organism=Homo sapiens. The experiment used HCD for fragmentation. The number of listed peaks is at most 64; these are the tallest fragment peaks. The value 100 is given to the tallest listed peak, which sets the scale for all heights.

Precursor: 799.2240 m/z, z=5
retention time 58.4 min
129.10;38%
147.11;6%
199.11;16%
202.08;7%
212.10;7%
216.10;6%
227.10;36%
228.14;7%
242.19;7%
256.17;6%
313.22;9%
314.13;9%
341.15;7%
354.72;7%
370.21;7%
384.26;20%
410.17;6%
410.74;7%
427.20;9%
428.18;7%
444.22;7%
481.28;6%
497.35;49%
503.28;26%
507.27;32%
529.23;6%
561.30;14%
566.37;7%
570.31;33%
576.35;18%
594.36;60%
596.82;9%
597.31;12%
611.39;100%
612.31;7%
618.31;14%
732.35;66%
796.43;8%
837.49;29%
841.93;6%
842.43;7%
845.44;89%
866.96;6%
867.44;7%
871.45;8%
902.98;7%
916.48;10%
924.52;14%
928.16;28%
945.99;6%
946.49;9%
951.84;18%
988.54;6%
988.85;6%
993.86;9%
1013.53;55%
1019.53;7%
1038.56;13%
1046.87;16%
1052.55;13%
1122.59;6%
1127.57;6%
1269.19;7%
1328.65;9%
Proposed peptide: KLAALNPESNTAGLDIFAKFSAYIKNSNPALNDNLEK [99%]
Elemental formula: C178H283N47O57; Calculated monoisotopic mass: 3991.0691 Da; From protein: Chloride intracellular channel protein 1 (CLIC1, O00299); Location: 95-131; Measured neutral mass: 3991.084 Da
Fragment annotation:
ion	m/z
y1-H2O+	129.10
y1+	147.11
int. PE-CO	199.11
int. SN	202.08
int. NP	212.10
int. NT	216.10
int. PE	227.10
int. LN	228.14
b2+	242.19
int. LAA	256.17
b3+	313.22
int. PES	314.13
int. NPE	341.15
b7++	354.72
int. AALN	370.21
b4+	384.26
b8-NH3++	410.74
int. NPES	428.18
int. KNSN	444.22
b5+	497.35
y4+	503.28
y9++	507.27
int. PESNT	529.23
b11-H2O++	561.30
b11++	570.31
b6-NH3+	594.36
b12-H2O++	596.82
b12-NH3++	597.31
b6+	611.39
y5+	618.31
y6+	732.35
b16-NH3++	796.43
b8+	837.49
y7+	845.44
y15++	866.96
y23+++	871.45
y8+	916.48
b9+	924.52
y25+++	928.16
y17++	945.99
y17++ 13C	946.49
y26+++	951.84
b28+++	993.86
y9+	1013.53
y18++	1019.53
b10+	1038.56
y29+++	1052.55
b11-NH3+	1122.59
y10+	1127.57
y12+	1328.65